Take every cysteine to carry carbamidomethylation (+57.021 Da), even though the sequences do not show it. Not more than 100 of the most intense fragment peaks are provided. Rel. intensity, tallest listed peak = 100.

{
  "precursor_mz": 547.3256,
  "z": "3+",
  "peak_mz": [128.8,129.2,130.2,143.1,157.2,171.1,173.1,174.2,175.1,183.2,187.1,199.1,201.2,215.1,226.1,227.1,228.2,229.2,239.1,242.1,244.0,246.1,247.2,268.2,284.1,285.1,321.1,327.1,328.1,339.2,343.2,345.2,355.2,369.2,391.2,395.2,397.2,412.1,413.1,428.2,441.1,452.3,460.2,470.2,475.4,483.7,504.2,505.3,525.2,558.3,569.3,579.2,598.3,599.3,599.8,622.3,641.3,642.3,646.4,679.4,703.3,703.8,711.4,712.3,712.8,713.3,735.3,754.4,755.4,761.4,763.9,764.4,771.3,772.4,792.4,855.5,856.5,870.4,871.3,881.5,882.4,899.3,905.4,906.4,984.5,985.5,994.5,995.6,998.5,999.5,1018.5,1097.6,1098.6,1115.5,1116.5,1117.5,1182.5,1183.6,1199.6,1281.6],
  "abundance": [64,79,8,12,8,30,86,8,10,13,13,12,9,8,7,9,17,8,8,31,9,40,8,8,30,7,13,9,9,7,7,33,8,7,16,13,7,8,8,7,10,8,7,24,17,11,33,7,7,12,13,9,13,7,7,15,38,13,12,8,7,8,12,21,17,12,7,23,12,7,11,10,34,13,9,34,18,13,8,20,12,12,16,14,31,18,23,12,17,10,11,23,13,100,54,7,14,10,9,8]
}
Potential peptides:
1. IGLLKPLGSDVSDVKV (near certain)
PTMs: none | Formula: C74H130N18O23 | Calculated monoisotopic mass: 1638.9556 Da | Explained intensity: 35% | Bonds covered: 12 of 15 | Protein's organism: Trichodesmium erythraeum | Neutral mass: 1638.955 Da | Order not fixed by the main ion series: L4-K5, V11-S12, K15-V16
Annotation: y11 (1115.5) | y3^2 (173.1) | y11 iso1 (1116.5) | y2 (246.1) | y3 (345.2) | b3 (284.1) | b2 (171.1) | b10 (994.5) | y11-18 (1097.6) | y2-18 (228.2) | y9 (905.4) | y12^2 or b6 (622.3) | y11-18 iso1 (1098.6) | b10 iso1 (995.6) | y6 (646.4) | y11^2 (558.3) | a2 (143.1) | y15^2 (763.9) | y10 (1018.5) | b8 (792.4) | b5 (525.2) | a4 (369.2) | y7 (761.4) | y4 (460.2)

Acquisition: Derived from Trichodesmium erythraeum IMS101. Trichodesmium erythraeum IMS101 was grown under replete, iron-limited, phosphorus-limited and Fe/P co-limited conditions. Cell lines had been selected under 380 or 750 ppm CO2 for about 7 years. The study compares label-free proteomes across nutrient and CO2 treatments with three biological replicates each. Digested with trypsin. Recorded on Orbitrap Fusion. Fragment tolerance: 0.5 m/z.